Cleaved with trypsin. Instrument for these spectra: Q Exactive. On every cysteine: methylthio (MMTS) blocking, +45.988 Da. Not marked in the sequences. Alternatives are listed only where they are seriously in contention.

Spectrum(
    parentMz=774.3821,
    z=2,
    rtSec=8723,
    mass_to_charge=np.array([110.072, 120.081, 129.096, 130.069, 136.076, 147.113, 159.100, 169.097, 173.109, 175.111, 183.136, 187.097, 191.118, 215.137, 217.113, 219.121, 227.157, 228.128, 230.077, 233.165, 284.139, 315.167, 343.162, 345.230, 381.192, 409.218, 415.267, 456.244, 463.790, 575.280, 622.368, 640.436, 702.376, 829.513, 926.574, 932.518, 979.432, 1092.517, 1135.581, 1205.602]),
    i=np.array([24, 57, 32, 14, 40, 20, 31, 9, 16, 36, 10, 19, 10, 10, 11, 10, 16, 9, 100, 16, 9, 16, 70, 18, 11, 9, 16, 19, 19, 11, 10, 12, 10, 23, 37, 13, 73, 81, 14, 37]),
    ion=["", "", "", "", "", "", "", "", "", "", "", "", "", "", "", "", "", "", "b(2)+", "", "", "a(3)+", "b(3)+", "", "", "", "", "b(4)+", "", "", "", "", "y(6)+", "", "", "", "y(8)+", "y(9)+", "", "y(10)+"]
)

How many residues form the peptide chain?
It contains 13 residues.

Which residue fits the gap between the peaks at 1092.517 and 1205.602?
That is a gap of 113.085, so it matches leucine or isoleucine (L/I) (residue mass 113.084).

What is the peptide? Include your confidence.
DNLLLCQEIDAVR (confidence 99%)

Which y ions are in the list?
y6, y8, y9 and y10.

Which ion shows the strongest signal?
m/z 230.077, ion b(2)+, the first 2 residues (DN), charge 1+.